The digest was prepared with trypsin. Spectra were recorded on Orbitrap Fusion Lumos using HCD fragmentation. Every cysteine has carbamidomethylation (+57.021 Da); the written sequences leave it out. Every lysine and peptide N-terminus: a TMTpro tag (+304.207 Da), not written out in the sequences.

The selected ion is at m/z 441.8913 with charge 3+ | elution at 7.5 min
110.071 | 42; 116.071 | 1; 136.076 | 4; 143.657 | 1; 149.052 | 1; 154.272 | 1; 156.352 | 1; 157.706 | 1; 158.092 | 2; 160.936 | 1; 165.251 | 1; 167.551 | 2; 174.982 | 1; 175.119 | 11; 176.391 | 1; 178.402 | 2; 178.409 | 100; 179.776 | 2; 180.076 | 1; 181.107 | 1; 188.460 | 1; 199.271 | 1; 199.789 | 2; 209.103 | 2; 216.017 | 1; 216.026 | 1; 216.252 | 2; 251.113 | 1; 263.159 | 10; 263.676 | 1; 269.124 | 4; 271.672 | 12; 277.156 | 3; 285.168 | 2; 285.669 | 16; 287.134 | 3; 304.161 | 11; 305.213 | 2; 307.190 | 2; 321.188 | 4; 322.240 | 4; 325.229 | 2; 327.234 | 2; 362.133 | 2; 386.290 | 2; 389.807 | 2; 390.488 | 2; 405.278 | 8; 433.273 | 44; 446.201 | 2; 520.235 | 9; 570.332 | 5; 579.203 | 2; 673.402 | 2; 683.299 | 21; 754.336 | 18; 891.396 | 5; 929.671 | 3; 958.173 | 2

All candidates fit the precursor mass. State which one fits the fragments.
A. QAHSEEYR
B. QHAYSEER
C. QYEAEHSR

(B)
Totals of matched b and y ions: 6 for A, 11 for B and 4 for C.

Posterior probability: 0.98
Labelled peaks:
m/z 433.27: b1
m/z 110.07: H immonium
m/z 683.30: y5
m/z 754.34: y6
m/z 285.67: b2 2+
m/z 304.16: y2
m/z 175.12: y1
m/z 520.24: y4
m/z 405.28: a1
m/z 891.40: y7
m/z 570.33: b2
m/z 321.19: b3 2+
m/z 136.08: Y immonium
m/z 287.13: y2-NH3
m/z 277.16: b2-NH3 2+
m/z 158.09: y1-NH3
m/z 305.21: whole tag
m/z 446.20: y7 2+
m/z 209.10: int HA
m/z 181.11: int HA-CO